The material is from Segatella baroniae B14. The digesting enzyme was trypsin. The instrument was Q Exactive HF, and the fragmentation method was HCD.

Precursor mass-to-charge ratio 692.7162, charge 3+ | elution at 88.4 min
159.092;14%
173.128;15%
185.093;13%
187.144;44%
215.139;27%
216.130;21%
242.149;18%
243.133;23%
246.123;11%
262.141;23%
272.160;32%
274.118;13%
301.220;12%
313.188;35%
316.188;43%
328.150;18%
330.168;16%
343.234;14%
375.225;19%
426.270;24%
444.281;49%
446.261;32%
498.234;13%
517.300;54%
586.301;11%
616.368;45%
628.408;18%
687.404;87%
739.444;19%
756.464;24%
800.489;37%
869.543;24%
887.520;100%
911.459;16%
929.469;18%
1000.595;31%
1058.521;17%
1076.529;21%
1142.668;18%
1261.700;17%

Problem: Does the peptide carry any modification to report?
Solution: None to report.

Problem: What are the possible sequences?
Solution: TLGVTGASQGGFLSLAVAALDK - 0.99

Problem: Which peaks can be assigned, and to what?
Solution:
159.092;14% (?)
173.128;15% (?)
185.093;13% (?)
187.144;44% (a2)
215.139;27% (b2)
216.130;21% (?)
242.149;18% (AVA internal)
243.133;23% (?)
246.123;11% (?)
262.141;23% (y2)
272.160;32% (b3)
274.118;13% (?)
301.220;12% (?)
313.188;35% (AVAA internal)
316.188;43% (?)
328.150;18% (?)
330.168;16% (?)
343.234;14% (?)
375.225;19% (y3)
426.270;24% (?)
444.281;49% (?)
446.261;32% (y4)
498.234;13% (?)
517.300;54% (y5)
586.301;11% (?)
616.368;45% (y6)
628.408;18% (?)
687.404;87% (y7)
739.444;19% (?)
756.464;24% (?)
800.489;37% (y8)
869.543;24% (?)
887.520;100% (y9)
911.459;16% (b11-18)
929.469;18% (b11)
1000.595;31% (y10)
1058.521;17% (b12-18)
1076.529;21% (b12)
1142.668;18% (?)
1261.700;17% (?)
Probably co-isolated: IESWLQAIKPSL, charge 2, m/z 692.89; its peaks: 243.133 = b2, 316.188 = y3, 330.168 = b3, 444.281 = y4, 628.408 = y6, 756.464 = y7, 869.543 = y8